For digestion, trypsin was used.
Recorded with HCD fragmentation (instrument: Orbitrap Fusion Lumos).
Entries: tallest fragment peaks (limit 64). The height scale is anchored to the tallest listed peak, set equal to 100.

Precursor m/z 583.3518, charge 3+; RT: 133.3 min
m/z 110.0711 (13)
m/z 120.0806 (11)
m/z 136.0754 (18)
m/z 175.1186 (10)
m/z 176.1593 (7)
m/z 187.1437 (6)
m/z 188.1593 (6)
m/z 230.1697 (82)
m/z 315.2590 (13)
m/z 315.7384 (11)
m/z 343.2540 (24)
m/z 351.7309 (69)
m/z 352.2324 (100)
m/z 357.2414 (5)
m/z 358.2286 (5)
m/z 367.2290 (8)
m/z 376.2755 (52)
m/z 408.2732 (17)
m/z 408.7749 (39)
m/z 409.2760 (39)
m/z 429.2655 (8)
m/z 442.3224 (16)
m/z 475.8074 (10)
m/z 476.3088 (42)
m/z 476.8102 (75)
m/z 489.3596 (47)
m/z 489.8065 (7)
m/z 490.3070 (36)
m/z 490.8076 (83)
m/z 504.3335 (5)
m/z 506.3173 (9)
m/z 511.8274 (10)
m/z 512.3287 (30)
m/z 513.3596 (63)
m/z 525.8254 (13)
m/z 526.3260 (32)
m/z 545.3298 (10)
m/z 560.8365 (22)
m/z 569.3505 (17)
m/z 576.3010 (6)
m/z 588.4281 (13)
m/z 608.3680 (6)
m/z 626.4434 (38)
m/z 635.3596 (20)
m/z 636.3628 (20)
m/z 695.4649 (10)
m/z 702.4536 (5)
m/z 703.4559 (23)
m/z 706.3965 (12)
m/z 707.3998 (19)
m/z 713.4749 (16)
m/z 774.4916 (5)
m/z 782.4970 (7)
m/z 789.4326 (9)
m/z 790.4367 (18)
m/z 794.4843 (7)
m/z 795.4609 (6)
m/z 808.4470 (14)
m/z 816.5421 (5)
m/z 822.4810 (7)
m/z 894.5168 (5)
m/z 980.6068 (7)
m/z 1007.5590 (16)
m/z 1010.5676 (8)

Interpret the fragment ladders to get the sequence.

The precursor m/z of 583.3518 at charge 3+ translates to a neutral mass of 1747.034 Da.

Stepping through the y ions from the C-terminus, beginning from water plus a proton (19.018):
y1 376.2755: +357.2577 = K(+229.16)
y2 489.3596: +113.0841 = L/I
y3 588.4281: +99.0685 = V
y4 703.4559: +115.0278 = D
y5 774.4916: +71.0357 = A
The whole peptide (MH+) lies 973.55 above the last y ion, matching an open gap

b-ion ladder, read starting at the N-terminus, from a single proton (1.007):
b1 343.2540: +342.2467 = L/I with the terminal +229.16
b2 442.3224: +99.0684 = V
b3 513.3596: +71.0372 = A
b4 626.4434: +113.0838 = L/I
b5 713.4749: +87.0315 = S

The complement of y 774.4916 lies 261.08 from b 713.4749: a mass that would fit C(+57.02) + T, or M(+15.99) + N

So far the sequence reads [TMT6plex]-LVALS[261.08 Da]ADVLK[TMT6plex], with masses in place of the unread parts. L stands for leucine or isoleucine, which have the same mass.

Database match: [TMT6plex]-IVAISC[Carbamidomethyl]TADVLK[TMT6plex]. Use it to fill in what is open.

C[Carbamidomethyl]T accounts for the 261.08 gap (calc. 261.078).
Whole peptide: calculated 1747.032 Da, measured 1747.034.

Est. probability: 0.99
Fragment matches:
intact tag 230.1697
a1 315.2590
b1 343.2540
y4^2+ 352.2324
y1 376.2755
y6-H2O^2+ 429.2655
b2 442.3224
y2 489.3596
b3 513.3596
y3 588.4281
b4 626.4434
b5-H2O 695.4649
y4 703.4559
b5 713.4749
y5 774.4916